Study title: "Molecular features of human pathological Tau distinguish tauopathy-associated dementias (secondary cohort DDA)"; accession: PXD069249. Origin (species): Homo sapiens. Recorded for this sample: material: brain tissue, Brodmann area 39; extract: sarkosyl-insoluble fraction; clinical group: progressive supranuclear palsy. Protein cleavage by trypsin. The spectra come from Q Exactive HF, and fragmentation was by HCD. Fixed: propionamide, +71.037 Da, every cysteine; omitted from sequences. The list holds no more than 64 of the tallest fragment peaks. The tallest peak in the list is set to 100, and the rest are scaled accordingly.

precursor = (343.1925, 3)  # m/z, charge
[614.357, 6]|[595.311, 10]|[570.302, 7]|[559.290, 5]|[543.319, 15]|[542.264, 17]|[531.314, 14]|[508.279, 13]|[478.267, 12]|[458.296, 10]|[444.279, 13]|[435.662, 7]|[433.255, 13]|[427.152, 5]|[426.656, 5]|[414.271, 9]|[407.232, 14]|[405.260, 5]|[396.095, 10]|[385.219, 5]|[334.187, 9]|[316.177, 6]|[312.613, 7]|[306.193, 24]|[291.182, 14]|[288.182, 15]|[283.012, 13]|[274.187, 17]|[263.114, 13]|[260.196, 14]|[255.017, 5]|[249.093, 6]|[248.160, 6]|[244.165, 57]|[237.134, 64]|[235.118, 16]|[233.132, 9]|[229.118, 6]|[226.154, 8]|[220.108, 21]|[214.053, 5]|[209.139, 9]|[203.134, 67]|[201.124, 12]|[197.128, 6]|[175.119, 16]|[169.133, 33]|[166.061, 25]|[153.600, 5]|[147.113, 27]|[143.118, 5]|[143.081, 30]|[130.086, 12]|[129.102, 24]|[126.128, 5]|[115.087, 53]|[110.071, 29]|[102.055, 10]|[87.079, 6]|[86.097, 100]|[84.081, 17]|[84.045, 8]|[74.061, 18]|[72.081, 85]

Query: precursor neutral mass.
Applying (m/z − 1.00728) × 3 yields 1026.556 Da.

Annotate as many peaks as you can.
147.11 (y1); 74.06 (y1(2+)); 260.20 (y2); 407.23 (y3); 508.28 (y4); 595.31 (y5); 237.13 (b2); 334.19 (b3); 433.26 (b4); 129.10 (y1-H2O); 130.09 (y1-NH3); 444.28 (y4-CH4SO); 531.31 (y5-CH4SO); 316.18 (b3-H2O); 209.14 (a2); 306.19 (a3); 405.26 (a4); 72.08 (imm. V); 84.08 (imm. K-NH3); 86.10 (imm. L/I); 110.07 (imm. H)

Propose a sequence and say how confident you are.
1) VHPVSTM[Oxidation]IK - 99%

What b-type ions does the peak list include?
b2, b3 and b4.

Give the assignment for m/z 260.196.
m/z 260.196 corresponds to y2, i.e. the last 2 residues (IK), charge 1+.